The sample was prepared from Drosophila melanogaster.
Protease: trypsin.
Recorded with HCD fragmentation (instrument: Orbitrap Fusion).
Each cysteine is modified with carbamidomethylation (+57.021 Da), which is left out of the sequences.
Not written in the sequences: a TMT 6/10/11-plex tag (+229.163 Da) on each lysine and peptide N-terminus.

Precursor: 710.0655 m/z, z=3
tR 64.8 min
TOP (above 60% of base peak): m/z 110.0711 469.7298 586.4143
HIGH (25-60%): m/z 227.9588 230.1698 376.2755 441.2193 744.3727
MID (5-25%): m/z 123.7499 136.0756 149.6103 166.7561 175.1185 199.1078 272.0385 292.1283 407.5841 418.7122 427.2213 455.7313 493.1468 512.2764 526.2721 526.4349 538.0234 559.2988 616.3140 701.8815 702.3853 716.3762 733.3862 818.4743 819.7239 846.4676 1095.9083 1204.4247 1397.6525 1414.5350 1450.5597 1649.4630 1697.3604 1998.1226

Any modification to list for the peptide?
Modifications to report: none.

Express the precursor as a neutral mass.
The neutral mass is 2127.175 Da, from (m/z − 1.00728) × 3.

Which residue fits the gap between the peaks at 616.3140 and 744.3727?
Measured gap 128.0587 versus residue mass 128.0586: a match to glutamine (Q).

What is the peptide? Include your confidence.
VDDGQHGLYQSLPLK
Reliability: confident
Next best: none found

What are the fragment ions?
{"immonium H": 110.0711, "immonium Y": 136.0756, "intact tag": 230.1698, "internal YQ": 292.1283, "y_1": 376.2755, "b_6^2+": 441.2193, "b_7^2+": 469.7298, "b_8^2+": 526.2721, "y_3": 586.4143, "b_4": 616.3140, "a_5": 716.3762, "b_5": 744.3727}

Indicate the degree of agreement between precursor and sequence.
Referenced to the computed m/z of 710.0649, the error is +0.8 ppm.

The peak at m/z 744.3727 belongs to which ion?
The m/z 744.3727 peak is b_5, meaning the first 5 residues (VDDGQ), charge 1+.

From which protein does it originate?
DUF753 domain-containing protein (Dmel\CG13492, Q8MLU9), residues 2542 to 2556.

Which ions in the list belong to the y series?
y1 and y3.